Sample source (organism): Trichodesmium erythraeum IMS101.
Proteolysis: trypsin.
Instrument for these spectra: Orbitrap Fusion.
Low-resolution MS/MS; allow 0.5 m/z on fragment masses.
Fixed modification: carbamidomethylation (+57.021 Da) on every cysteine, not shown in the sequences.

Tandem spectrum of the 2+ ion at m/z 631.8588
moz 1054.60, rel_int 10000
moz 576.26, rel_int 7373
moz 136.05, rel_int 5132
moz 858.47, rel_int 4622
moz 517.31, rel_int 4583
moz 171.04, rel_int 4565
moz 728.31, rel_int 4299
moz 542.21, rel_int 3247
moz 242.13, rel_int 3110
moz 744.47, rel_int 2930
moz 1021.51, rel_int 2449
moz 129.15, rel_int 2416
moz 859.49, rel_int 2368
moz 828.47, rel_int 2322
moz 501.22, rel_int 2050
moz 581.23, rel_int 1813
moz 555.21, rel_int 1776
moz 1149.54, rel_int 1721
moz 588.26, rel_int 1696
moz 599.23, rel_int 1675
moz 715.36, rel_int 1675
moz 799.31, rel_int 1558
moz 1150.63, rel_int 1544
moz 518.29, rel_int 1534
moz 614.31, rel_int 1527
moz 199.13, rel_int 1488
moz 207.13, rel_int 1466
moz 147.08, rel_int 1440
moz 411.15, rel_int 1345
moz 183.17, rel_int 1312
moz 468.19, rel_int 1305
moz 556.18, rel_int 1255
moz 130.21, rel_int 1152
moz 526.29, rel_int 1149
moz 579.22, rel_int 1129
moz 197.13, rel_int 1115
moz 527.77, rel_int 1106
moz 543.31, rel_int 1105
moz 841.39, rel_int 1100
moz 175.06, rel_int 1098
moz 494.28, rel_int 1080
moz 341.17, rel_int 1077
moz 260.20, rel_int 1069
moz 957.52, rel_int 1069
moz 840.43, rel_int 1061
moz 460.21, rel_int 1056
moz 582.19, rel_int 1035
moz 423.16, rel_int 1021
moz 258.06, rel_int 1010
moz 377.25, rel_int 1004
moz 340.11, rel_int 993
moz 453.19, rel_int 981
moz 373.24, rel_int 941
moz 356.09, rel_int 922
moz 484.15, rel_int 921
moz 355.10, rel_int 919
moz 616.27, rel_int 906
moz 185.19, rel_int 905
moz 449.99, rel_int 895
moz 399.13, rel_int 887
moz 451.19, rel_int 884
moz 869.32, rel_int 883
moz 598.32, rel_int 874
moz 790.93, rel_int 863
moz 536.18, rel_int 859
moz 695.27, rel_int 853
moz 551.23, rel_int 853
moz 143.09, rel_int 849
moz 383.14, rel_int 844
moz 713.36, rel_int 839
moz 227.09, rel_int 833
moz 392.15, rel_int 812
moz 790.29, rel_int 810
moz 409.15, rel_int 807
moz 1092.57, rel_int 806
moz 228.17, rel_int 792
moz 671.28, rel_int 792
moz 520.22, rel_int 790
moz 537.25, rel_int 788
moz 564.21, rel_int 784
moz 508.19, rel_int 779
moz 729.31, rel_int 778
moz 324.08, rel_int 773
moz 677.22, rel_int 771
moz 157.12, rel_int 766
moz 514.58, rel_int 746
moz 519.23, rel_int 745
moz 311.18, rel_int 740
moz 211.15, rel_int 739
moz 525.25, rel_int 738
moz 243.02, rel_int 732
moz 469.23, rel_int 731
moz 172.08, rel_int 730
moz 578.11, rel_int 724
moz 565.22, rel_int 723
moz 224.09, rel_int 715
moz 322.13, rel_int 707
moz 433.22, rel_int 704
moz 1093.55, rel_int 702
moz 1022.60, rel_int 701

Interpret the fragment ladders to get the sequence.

Neutral mass 1261.703 Da (precursor m/z 631.8588, 2+).

y series, C-terminal residue first, counted from water plus a proton (19.018):
y1 147.08: +128.06 = K/Q
y2 260.20: +113.12 = L/I
y3 373.24: +113.04 = L/I
y4 460.21: +86.97 = S
y5 517.31: +57.10 = G
y7 744.47: +227.16 = possibly A + R, or K/Q + V, or L/I + N
y8 858.47: +114.00 = N
y9 1021.51: +163.04 = Y
y10 1092.57: +71.06 = A
y11 1149.54: +56.97 = G
MH+ exceeds the last y ion by 113.17, corresponding to L/I

b ladder, starting at 1.007 for a proton, read from the N-terminus:
b2 171.04: +170.03 = possibly A + V, or G + L/I
b3 242.13: +71.09 = A
b5 519.23: +277.10 = possibly N + Y

What the steps support is LGAYN[gap 227.16]GSLL(K/Q); they leave the rest open. L is written for L/I.

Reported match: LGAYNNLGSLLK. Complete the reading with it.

Gap 227.16 -> NL (227.127)
Its calculated mass is 1261.703 Da, and the precursor gives 1261.703.

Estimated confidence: high, 99%
What each peak is:
  136.05 immonium Y
  143.09 a2
  147.08 y1
  171.04 b2
  224.09 b3-18
  242.13 b3
  260.20 y2
  373.24 y3
  377.25 a4
  460.21 y4
  501.22 b5-18
  517.31 y5
  518.29 y5 isotope
  519.23 b5
  616.27 b6-17
  728.31 b7-18
  744.47 y7
  840.43 y8-18
  841.39 y8-17
  858.47 y8
  859.49 y8 isotope
  1021.51 y9
  1022.60 y9 isotope
  1092.57 y10
  1093.55 y10 isotope
  1149.54 y11
  1150.63 y11 isotope